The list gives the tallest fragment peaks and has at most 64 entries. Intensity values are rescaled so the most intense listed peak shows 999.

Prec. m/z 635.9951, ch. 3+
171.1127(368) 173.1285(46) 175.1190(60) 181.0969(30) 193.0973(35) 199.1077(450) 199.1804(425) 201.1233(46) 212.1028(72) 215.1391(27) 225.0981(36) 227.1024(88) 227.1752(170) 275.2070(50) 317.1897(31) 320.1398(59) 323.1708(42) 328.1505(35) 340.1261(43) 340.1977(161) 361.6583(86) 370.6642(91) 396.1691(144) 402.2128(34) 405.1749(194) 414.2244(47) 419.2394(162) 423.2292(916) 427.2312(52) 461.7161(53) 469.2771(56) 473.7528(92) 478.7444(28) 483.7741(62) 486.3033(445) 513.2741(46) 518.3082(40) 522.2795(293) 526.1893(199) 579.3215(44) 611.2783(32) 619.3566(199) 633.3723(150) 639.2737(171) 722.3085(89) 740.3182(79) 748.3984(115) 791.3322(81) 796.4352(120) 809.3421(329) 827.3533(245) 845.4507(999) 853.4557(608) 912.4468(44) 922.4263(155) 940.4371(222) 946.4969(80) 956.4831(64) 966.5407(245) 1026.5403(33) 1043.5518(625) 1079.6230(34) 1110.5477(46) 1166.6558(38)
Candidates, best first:
1. HSDE[Carbamidomethyl]LTSLLGYFPNKK, highly likely
Elemental formula: C86H132N22O27 | Calculated mass: 1904.9632 Da | Error: +0.1 ppm | Backbone bonds with an ion: 12 of 15 | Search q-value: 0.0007 | Organism: Homo sapiens | Precursor neutral mass: 1904.963 Da | Residues the ladder does not order: H1-S2, P13-N14
Explained peaks: {"b2": 225.10, "y2": 275.21, "y5^2": 317.19, "b5^2": 320.14, "b3": 340.13, "int. PNK": 340.20, "b6-18^2": 361.66, "b6^2": 370.66, "b7-18^2": 405.17, "y7^2": 427.23, "b8-18^2": 461.72, "y4-17": 469.28, "y8^2": 483.77, "y4": 486.30, "b4": 526.19, "a5": 611.28, "y5": 633.37, "b5": 639.27, "b6-18": 722.31, "b6": 740.32, "y6": 796.44, "b7-18": 809.34, "b7": 827.35, "y7": 853.46, "a8": 912.45, "b8-18": 922.43, "b8": 940.44, "y8": 966.54, "y9": 1079.62, "b10": 1110.55, "y10": 1166.66}

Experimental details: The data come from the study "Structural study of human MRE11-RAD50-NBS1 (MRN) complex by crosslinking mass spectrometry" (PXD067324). The sample was taken from Homo sapiens. Experimental condition: material: purified recombinant MRN complex with ATM and DNA; strain: Expi293F (expression host); treatment: BS3 crosslinking with 80 bp dsDNA, ATP and ATM; extract: in-gel trypsin digest. The sample was digested using trypsin. The measurements were made on Orbitrap Exploris 480. Fragment m/z values are singly charged equivalents where a charge could be assigned, and as recorded otherwise.